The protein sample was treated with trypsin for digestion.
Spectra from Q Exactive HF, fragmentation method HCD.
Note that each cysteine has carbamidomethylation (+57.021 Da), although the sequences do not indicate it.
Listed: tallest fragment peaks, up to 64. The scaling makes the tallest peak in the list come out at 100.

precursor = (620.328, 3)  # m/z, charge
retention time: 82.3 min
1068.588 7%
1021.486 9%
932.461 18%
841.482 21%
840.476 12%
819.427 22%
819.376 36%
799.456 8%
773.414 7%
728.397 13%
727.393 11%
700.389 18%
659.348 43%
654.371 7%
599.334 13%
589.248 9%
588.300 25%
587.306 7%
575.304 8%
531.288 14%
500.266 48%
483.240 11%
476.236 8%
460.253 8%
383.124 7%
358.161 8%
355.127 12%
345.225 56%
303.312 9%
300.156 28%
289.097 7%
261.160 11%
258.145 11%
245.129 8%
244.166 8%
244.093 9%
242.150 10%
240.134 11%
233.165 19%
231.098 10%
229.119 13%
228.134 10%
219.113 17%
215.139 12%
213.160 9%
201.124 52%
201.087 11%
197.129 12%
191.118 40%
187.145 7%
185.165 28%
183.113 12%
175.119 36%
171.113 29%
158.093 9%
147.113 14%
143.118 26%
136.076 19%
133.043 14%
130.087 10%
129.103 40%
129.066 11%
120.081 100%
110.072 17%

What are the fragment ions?
- 133.043: C(cam) immonium
- 158.093: y1-NH3
- 175.119: y1
- 187.145: a2
- 197.129: b2-H2O
- 215.139: b2
- 244.093: ADG internal
- 289.097: CGA internal
- 345.225: y3
- 358.161: EDL internal
- 460.253: y4
- 531.288: y5
- 587.306: b5
- 659.348: y7
- 700.389: b6
- 799.456: b7
- 819.376: y8
- 932.461: y9

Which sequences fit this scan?
LTKEDLVQICGAADGIR - 0.99